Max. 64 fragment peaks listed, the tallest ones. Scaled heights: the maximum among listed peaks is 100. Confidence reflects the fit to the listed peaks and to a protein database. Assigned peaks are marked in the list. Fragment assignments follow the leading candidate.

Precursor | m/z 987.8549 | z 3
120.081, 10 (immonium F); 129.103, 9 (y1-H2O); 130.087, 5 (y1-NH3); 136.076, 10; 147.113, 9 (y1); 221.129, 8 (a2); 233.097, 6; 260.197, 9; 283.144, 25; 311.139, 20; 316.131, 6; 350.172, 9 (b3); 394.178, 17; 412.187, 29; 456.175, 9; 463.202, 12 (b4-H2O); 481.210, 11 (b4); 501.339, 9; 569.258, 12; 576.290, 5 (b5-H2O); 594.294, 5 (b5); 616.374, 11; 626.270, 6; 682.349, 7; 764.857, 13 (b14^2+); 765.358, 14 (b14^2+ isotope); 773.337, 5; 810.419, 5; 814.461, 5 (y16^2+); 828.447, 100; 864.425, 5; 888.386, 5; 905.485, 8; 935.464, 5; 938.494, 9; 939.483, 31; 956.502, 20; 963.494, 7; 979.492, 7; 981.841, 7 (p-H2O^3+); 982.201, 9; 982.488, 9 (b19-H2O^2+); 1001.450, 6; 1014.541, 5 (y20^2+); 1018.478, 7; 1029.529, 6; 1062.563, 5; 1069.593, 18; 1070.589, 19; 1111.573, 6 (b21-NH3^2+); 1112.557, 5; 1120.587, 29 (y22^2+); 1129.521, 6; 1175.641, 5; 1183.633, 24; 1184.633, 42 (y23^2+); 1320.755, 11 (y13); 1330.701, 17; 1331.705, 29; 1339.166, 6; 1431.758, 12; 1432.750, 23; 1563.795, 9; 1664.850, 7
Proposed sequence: TFTMIKPDGVEN[Deamidated]GHIGGILEKITSAGFK
P(correct): 85%
Mass error: +3.8 ppm
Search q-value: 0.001
Species: Cellulophaga lytica
Order not fixed by the main ion series: T1-T3, P7-D8, G9-N12, G13-H14, G16-F27

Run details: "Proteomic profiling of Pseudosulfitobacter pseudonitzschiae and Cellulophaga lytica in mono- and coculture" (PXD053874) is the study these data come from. The study covers Cellulophaga lytica and Pseudosulfitobacter pseudonitzschiae. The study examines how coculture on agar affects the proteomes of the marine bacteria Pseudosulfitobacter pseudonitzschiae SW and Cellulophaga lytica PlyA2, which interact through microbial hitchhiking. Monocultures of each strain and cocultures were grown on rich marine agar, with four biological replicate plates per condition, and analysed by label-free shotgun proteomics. Sample details: material: cells from agar colonies; medium: RMAR agar (1.2% agar). For digestion, trypsin was used. Run on Orbitrap Exploris 480, fragmented with HCD.